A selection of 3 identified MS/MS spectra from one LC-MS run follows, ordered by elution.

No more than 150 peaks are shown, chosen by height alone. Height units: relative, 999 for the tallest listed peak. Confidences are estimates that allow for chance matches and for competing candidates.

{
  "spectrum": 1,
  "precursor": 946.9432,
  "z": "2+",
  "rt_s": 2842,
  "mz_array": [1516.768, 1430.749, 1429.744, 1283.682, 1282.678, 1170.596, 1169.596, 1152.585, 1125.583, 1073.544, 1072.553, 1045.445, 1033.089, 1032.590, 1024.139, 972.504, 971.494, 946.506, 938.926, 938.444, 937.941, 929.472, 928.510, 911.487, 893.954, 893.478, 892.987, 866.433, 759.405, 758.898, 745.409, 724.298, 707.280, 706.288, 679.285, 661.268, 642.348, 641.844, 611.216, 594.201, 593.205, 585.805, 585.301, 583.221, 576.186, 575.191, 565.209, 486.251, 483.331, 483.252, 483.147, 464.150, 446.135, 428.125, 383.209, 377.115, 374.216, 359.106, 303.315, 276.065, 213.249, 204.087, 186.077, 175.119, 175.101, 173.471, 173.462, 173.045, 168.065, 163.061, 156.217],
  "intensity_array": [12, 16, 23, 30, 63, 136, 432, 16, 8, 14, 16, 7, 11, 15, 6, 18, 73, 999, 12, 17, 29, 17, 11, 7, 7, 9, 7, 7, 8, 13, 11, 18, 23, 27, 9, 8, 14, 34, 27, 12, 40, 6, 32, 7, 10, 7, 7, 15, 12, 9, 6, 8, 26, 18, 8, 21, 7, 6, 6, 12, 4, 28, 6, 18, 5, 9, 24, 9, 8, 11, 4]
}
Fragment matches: 175.119 y1 +R, 374.216 y3 +QA, 745.409 y6 +NKE, 971.494 y8 +PE, 486.251 y8^2, 1072.553 y9 +T, 1169.596 y10 +P, 585.301 y10^2, 1282.678 y11 +L, 641.844 y11^2, 1429.744 y12 +F, 1516.768 y13 +S, 758.898 y13^2, 866.433 y15^2 +NT, 276.065 b2 +C[+58.0055]N, 377.115 b3 +T, 464.150 b4 +S, 611.216 b5 +F, 724.298 b6 +L, 1152.585 y10-NH3, 359.106 b3-H2O, 446.135 b4-H2O, 593.205 b5-H2O, 706.288 b6-H2O, 707.280 b6-NH3, 583.221 a5, 937.941 precursor-H2O^2, 585.805 y10^2 iso1, 594.201 b5-H2O iso1, 642.348 y11^2 iso1, 759.405 y13^2 iso1, 938.444 precursor-H2O^2 iso1, 972.504 y8 iso1, 1073.544 y9 iso1, 1170.596 y10 iso1, 1283.682 y11 iso1, 1430.749 y12 iso1
Sequence: C[+58.0055]NTSFLPTPENKEQAR - 90%

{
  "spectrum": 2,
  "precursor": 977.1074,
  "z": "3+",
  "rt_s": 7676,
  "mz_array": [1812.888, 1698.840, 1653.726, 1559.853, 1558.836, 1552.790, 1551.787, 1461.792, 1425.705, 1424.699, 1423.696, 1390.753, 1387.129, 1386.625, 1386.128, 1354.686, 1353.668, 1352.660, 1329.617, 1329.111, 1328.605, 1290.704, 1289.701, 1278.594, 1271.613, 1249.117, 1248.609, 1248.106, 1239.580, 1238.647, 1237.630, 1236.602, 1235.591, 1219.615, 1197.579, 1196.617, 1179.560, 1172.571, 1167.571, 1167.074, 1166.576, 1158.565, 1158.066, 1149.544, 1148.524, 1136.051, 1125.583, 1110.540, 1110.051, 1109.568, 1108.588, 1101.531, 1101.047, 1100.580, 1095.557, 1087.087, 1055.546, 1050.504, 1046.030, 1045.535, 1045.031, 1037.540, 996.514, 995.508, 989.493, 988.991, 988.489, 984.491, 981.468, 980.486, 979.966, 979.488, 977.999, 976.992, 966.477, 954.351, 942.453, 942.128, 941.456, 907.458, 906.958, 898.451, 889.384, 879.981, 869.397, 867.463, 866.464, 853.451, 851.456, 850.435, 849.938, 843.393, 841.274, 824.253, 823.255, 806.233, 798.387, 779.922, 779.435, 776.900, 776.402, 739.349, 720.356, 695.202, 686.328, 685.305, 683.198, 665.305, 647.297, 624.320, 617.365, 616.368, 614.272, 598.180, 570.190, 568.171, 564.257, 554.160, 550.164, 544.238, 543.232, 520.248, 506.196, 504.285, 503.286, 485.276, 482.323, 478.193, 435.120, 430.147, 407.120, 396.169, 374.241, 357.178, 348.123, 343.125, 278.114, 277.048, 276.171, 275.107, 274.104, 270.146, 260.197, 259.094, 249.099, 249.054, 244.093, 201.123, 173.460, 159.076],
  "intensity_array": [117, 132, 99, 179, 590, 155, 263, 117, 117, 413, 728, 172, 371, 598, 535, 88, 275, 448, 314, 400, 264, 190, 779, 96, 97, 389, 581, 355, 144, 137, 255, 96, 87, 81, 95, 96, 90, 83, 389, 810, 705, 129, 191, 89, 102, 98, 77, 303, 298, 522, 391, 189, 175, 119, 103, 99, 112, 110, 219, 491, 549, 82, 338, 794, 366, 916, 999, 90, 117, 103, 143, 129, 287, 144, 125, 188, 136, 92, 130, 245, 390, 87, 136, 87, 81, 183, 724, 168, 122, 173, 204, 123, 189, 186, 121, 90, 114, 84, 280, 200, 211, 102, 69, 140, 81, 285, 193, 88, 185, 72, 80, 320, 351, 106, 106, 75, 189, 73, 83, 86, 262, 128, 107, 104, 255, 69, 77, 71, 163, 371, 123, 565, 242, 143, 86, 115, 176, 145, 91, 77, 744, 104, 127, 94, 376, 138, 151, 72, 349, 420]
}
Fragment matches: 260.197 y2 +LK, 374.241 y3 +N, 503.286 y4 +E, 616.368 y5 +L, 779.435 y6 +Y, 866.464 y7 +S, 995.508 y8 +E, 1108.588 y9 +I, 1237.630 y10 +E, 1352.660 y11 +D, 1423.696 y12 +A, 1551.787 y13 +K, 776.402 y13^2, 1698.840 y14 +F, 849.938 y14^2, 1812.888 y15 +N, 906.958 y15^2, 988.489 y16^2 +Y, 1045.031 y17^2 +I, 1109.568 y18^2 +E, 1166.576 y19^2 +N, 1248.106 y20^2 +Y, 1328.605 y21^2 +C[+58.0055], 1386.128 y22^2 +D, 159.076 b2 +SA, 274.104 b3 +D, 435.120 b4 +C[+58.0055], 598.180 b5 +Y, 841.274 b7 +NE, 954.351 b8 +I, 485.276 y4-H2O, 1219.615 y10-H2O, 898.451 y15-NH3^2, 979.488 y16-H2O^2, 979.966 y16-NH3^2, 1101.047 y18-NH3^2, 1158.066 y19-NH3^2, 1239.580 y20-NH3^2, 695.202 b6-NH3, 823.255 b7-H2O, 824.253 b7-NH3, 407.120 a4, 570.190 a5, 244.093 internal NE, 249.054 internal DC[+58.0055]-CO, 276.171 internal FK, 277.048 internal DC[+58.0055], 278.114 internal YN, 357.178 internal NEI, 520.248 internal YNEI, 554.160 internal DC[+58.0055]YN, 568.171 internal C[+58.0055]YNE, 275.107 b3 iso1, 504.285 y4 iso1, 617.365 y5 iso1, 776.900 y13^2 iso1, 850.435 y14^2 iso1, 867.463 y7 iso1, 907.458 y15^2 iso1, 988.991 y16^2 iso1, 989.493 y16^2 iso2, 996.514 y8 iso1, 1045.535 y17^2 iso1, 1046.030 y17^2 iso2, 1101.531 y18-NH3^2 iso1, 1110.051 y18^2 iso1, 1110.540 y18^2 iso2, 1158.565 y19-NH3^2 iso1, 1167.074 y19^2 iso1, 1167.571 y19^2 iso2, 1238.647 y10 iso1, 1248.609 y20^2 iso1, 1249.117 y20^2 iso2, 1329.111 y21^2 iso1, 1329.617 y21^2 iso2, 1353.668 y11 iso1, 1354.686 y11 iso2, 1386.625 y22^2 iso1, 1387.129 y22^2 iso2, 1424.699 y12 iso1, 1425.705 y12 iso2, 1552.790 y13 iso1
Sequence: SADC[+58.0055]YNEIYNFKADEIESYLENLK - 90%

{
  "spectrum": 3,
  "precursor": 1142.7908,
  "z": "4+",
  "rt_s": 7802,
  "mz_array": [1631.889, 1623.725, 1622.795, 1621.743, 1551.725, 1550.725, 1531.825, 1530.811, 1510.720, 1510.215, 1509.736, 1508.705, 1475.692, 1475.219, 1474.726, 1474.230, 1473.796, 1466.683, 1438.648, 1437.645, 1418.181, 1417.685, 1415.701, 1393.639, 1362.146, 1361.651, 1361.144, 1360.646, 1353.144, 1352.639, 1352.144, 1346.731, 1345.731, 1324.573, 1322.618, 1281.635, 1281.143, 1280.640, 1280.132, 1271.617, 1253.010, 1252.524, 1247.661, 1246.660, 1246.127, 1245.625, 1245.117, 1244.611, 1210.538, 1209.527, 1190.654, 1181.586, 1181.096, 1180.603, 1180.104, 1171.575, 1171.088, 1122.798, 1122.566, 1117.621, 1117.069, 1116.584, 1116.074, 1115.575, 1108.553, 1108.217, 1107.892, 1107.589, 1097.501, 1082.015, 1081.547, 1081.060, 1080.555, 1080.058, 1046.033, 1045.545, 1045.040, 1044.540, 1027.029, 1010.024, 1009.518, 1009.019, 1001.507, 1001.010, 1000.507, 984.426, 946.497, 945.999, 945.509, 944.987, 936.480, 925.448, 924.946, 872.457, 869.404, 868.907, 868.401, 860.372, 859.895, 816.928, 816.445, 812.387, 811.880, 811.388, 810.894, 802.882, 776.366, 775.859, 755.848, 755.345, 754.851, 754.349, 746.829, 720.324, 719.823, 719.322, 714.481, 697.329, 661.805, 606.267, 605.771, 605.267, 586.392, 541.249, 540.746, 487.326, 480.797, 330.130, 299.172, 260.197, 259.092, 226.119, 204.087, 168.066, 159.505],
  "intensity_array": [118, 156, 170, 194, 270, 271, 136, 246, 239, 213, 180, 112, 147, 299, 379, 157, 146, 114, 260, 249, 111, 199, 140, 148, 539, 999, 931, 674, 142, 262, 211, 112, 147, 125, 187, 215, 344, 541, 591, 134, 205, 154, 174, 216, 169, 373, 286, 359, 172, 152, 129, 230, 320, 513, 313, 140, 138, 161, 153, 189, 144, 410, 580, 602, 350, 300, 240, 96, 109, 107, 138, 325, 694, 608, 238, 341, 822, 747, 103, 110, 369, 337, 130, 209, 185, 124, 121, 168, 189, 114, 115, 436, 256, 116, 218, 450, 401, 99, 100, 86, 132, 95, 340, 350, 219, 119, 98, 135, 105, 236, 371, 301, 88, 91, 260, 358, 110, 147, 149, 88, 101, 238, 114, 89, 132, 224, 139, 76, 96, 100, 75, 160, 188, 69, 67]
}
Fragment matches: 260.197 y2 +LK, 487.326 y4 +NL, 586.392 y5 +V, 714.481 y6 +K, 1117.621 y9 +EC[+58.0055]L, 1246.660 y10 +E, 1345.731 y11 +V, 1473.796 y12 +Q, 1530.811 y13 +G, 1631.889 y14 +T, 816.445 y14^2, 944.987 y16^2 +EQ, 1009.019 y17^2 +Q, 1044.540 y18^2 +A, 1080.058 y19^2 +A, 1115.575 y20^2 +A, 1180.104 y21^2 +E, 1244.611 y22^2 +E, 1280.132 y23^2 +A, 1360.646 y24^2 +C[+58.0055], 1474.230 y26^2 +NL, 1509.736 y27^2 +A, 945.509 b8, 1437.645 b12, 719.322 b12^2, 1550.725 b13 +I, 775.859 b13^2, 1621.743 b14 +A, 811.388 b14^2, 868.401 b15^2 +N, 924.946 b16^2 +L, 1474.726 b39^3, 936.480 y16-NH3^2, 1000.507 y17-NH3^2, 1171.088 y21-H2O^2, 1171.575 y21-NH3^2, 1271.617 y23-NH3^2, 1352.144 y24-NH3^2, 802.882 b14-NH3^2, 859.895 b15-NH3^2, 226.119 internal PQ, 259.092 internal EE, 299.172 internal IAN, 330.130 internal AEE, 719.823 b12^2 iso1, 720.324 b12^2 iso2, 776.366 b13^2 iso1, 811.880 b14^2 iso1, 812.387 b14^2 iso2, 868.907 b15^2 iso1, 869.404 b15^2 iso2, 925.448 b16^2 iso1, 946.497 b8 iso1, 1001.010 y17-NH3^2 iso1, 1001.507 y17-NH3^2 iso2, 1009.518 y17^2 iso1, 1010.024 y17^2 iso2, 1045.040 y18^2 iso1, 1045.545 y18^2 iso2, 1046.033 y18^2 iso3, 1080.555 y19^2 iso1, 1081.060 y19^2 iso2, 1081.547 y19^2 iso3, 1116.074 y20^2 iso1, 1116.584 y20^2 iso2, 1117.069 y20^2 iso3, 1180.603 y21^2 iso1, 1181.096 y21^2 iso2, 1181.586 y21^2 iso3, 1245.117 y22^2 iso1, 1245.625 y22^2 iso2, 1246.127 y22^2 iso3, 1247.661 y10 iso1, 1280.640 y23^2 iso1, 1281.143 y23^2 iso2, 1281.635 y23^2 iso3, 1346.731 y11 iso1, 1352.639 y24-NH3^2 iso1, 1353.144 y24-NH3^2 iso2, 1361.144 y24^2 iso1, 1361.651 y24^2 iso2, 1362.146 y24^2 iso3, 1438.648 b12 iso1, 1510.215 y27^2 iso1, 1510.720 y27^2 iso2, 1531.825 y13 iso1, 1551.725 b13 iso1
Sequence: LDPQLQLHC[+58.0055]SDEIANLC[+58.0055]AEEAAAQEQTGQVEEC[+58.0055]LKVNLLK - 90%

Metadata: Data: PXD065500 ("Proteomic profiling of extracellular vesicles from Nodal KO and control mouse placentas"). The sample was prepared from Mus musculus. Extracellular vesicles were isolated from embryonic day 10.5 placentas of control mice and mice with a uterine-specific Nodal knockout. Proteomes of the vesicles were compared to see whether they reflect impaired placentation and midgestational pregnancy complications. EVs from digested placenta isolated by size exclusion chromatography; proteins stacked in SDS-PAGE gel band, reduced, alkylated, trypsin digested; nanoLC EASY-Spray C18, 3 h gradient, Orbitrap Fusion, HCD. Enzyme used for proteolysis: trypsin. Mass spectrometer used: Orbitrap Fusion.